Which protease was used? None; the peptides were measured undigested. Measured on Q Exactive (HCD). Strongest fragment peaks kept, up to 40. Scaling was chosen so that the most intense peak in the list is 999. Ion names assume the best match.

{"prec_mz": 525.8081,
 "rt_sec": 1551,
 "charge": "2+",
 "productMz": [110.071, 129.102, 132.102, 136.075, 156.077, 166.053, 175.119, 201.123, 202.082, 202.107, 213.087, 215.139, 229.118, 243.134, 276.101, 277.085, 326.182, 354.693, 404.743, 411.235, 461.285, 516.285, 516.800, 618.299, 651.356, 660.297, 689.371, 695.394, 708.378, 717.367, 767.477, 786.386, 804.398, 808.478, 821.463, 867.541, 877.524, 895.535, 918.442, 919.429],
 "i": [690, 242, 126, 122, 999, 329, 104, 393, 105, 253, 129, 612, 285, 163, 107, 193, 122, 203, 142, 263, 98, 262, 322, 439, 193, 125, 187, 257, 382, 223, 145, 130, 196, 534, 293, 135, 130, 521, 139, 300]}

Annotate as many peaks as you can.
156.077 -> y1+ | 695.394 -> y6+ | 808.478 -> y7+ | 404.743 -> y7++ | 461.285 -> y8++ | 243.134 -> b2+ | 767.477 -> b7+ | 895.535 -> b8+ | 877.524 -> b8-H2O+ | 215.139 -> a2+ | 867.541 -> a8+ | 516.800 -> p-H2O++ | 110.071 -> imm. H

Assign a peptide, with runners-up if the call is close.
EIIARIAQH
Assignment confidence: 98%

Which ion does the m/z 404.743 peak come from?
At m/z 404.743 the ion is y7++, which denotes the last 7 residues (IARIAQH), charge 2+.

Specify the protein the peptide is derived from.
Atos homolog protein A (ATOSA, Q32MH5), residues 372 to 380.

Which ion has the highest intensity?
m/z 156.077 is y1+: the last residue (H), charge 1+.

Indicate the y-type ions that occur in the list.
y1, y6, y7 and y8.